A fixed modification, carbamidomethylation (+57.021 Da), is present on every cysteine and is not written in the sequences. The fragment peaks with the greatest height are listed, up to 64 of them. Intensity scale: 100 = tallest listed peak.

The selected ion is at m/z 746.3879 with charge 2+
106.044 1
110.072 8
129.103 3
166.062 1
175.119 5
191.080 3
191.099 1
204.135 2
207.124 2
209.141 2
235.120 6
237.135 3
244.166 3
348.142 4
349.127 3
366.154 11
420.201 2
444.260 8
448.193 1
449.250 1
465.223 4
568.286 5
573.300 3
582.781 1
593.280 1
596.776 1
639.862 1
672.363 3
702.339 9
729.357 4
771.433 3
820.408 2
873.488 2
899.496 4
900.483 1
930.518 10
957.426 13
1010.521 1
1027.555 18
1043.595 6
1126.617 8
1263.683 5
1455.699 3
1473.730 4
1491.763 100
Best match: NNHVQQVVEPATR, 99%
Modifications: none
Precursor error: +1.5 ppm
Intensity explained: 68%
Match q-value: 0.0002
Taxon: Streptomyces rimosus
Peak assignments: {"110.07": "immonium H", "175.12": "y1", "348.14": "b3-H2O", "349.13": "b3-NH3", "366.15": "b3", "444.26": "y4", "448.19": "b4-NH3", "465.22": "b4", "573.30": "y5", "593.28": "b5", "672.36": "y6", "771.43": "y7", "820.41": "b7", "899.50": "y8", "1010.52": "y9-NH3", "1027.56": "y9", "1126.62": "y10", "1263.68": "y11", "1491.76": "prec"}

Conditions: The material is from Streptomyces rimosus subsp. rimosus. Digestion protease: trypsin. The peptides were measured on Q Exactive HF. Note that fragments of known charge are reported as if singly charged.